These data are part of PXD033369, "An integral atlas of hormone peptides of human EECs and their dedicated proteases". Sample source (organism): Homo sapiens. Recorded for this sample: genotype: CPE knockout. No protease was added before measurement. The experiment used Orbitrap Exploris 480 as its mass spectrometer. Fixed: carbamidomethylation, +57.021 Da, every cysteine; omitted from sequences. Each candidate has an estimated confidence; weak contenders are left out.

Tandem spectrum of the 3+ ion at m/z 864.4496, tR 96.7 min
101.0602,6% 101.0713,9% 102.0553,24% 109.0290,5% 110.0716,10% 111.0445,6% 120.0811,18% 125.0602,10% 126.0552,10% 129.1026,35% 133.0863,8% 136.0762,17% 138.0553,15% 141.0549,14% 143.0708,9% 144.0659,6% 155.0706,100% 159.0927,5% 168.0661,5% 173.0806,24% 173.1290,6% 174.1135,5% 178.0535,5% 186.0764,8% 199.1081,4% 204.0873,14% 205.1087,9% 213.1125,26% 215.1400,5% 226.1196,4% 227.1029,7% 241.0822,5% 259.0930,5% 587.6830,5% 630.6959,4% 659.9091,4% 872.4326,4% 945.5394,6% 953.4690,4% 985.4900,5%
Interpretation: EELLANSLTVRLENMWQERFL
Estimated probability: 0.45
Other candidates: other 0.55
Explained peaks: 101.0713 [imm. Q] | 102.0553 [a1] | 120.0811 [imm. F] | 159.0927 [imm. W] | 241.0822 [b2-H2O] | 259.0930 [b2]